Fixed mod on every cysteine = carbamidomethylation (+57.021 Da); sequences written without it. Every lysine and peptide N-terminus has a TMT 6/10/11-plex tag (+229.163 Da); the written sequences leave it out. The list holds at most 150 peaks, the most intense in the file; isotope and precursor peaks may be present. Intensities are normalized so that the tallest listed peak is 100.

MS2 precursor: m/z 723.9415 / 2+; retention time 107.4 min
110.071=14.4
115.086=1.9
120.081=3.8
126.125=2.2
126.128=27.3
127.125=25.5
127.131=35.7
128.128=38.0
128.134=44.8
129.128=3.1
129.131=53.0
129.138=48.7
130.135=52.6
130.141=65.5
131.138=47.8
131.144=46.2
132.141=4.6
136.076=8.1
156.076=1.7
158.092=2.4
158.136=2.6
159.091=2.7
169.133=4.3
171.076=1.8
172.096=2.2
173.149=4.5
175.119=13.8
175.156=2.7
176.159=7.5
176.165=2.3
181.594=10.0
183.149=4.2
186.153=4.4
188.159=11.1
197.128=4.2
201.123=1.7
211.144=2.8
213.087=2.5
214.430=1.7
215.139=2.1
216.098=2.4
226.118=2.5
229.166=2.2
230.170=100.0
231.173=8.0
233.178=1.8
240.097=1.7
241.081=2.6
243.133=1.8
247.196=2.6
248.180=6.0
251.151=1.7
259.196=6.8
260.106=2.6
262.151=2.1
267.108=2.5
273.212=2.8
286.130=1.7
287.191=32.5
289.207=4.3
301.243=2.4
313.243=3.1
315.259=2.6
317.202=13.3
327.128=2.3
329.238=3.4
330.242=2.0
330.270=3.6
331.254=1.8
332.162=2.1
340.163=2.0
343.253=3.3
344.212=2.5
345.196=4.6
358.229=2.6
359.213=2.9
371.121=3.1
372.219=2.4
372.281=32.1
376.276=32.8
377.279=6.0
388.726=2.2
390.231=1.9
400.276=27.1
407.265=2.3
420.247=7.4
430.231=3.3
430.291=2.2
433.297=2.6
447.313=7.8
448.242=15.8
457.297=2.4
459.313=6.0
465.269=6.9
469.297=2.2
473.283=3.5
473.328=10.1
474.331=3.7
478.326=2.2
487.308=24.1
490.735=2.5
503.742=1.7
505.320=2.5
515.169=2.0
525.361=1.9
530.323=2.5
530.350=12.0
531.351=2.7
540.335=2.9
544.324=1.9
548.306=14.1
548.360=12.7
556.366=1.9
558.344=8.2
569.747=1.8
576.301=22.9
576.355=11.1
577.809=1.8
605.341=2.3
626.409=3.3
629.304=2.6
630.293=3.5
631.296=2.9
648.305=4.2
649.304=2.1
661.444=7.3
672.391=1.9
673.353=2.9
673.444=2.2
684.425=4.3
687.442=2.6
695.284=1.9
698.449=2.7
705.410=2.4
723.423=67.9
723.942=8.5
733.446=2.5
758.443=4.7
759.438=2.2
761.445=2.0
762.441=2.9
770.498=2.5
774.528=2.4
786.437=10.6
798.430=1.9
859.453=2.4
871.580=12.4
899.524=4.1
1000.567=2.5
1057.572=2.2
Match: SMQPLLTAK
Est. probability: 0.99
Molecular formula: C59[13C]8H117N13[15N]2O17S
Precursor error: +0.2 ppm
Cleavages seen: 8 of 8
Precursor neutral mass: 1445.868 Da
Residues whose order the peaks leave open: none
Matched peaks: tag reporter (126.13) | tag reporter (126.13) | tag reporter (127.13) | tag reporter (127.13) | tag reporter (128.13) | tag reporter (128.13) | tag reporter (129.13) | tag reporter (129.13) | tag reporter (129.14) | tag reporter (130.14) | tag reporter (130.14) | tag reporter (131.14) | tag reporter (131.14) | tag reporter isotope (132.14) | tag ion (230.17) | tag ion isotope (231.17) | a1 (289.21) | b1 (317.20) | y1 (376.28) | y1 isotope (377.28) | a2 (420.25) | b2-H2O (430.23) | y2 (447.31) | b2 (448.24) | y3-H2O (530.35) | y3-H2O isotope (531.35) | a3 (548.31) | y3 (548.36) | b3 (576.30) | y4 (661.44) | b4 (673.35) | parent^2+ (723.94) | a5 (758.44) | y5 (774.53) | b5 (786.44) | y6 (871.58) | b6 (899.52) | b7 (1000.57)

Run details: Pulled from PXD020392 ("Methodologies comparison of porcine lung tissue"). Origin (species): Sus scrofa domesticus. Sample conditions: material: lung tissue; tmt mix: control and hydrogen sulfide inhalation lung samples; fraction: fraction 4. Proteins were cut into peptides with trypsin. MS/MS on Orbitrap Fusion Lumos, fragmentation by HCD.